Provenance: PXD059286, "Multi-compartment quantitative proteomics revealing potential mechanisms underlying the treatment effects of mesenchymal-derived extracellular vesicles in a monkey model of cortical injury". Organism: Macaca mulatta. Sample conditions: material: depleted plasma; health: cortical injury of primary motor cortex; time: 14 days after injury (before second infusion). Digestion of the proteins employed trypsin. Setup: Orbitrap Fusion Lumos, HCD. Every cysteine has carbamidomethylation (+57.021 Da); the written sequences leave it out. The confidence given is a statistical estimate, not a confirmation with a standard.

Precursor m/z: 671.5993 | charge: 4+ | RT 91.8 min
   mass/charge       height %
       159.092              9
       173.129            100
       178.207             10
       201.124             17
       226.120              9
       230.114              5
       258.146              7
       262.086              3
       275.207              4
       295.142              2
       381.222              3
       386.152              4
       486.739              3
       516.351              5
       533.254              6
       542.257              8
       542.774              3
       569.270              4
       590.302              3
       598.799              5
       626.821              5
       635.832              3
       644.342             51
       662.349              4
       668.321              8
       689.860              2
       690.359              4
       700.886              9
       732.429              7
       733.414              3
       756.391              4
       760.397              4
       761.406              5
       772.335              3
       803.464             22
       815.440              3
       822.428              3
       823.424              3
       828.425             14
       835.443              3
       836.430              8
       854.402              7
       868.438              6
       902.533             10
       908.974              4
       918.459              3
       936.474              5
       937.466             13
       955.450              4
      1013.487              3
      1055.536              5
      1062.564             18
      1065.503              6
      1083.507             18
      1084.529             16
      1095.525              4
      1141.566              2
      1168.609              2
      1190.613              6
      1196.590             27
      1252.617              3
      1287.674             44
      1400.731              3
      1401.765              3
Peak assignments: 159.09 [imm. W], 173.13 [a2], 201.12 [b2], 226.12 [internal PQ], 230.11 [internal TQ], 262.09 [internal TC], 275.21 [y2], 386.15 [internal PQC], 516.35 [y4], 635.83 [y11-NH3²⁺], 644.34 [y11²⁺], 689.86 [b12-H2O²⁺], 690.36 [b12-H2O²⁺+i], 700.89 [y12²⁺], 732.43 [y6], 756.39 [y13-NH3²⁺], 803.46 [y7], 815.44 [y14²⁺], 828.43 [y21³⁺], 868.44 [b8], 902.53 [y8], 1062.56 [y9], 1084.53 [b19²⁺], 1190.61 [y10], 1196.59 [b21-NH3²⁺], 1287.67 [y11]
ID: SITCIHGVWTQLPQCVATDQLKK
Confidence: secure, 99%
Modified residues: only the fixed ones; Elemental formula: C117H191N33O35S2; Matched intensity: 68%; Bonds covered: 12 of 22; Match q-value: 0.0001; Precursor neutral mass: 2682.368 Da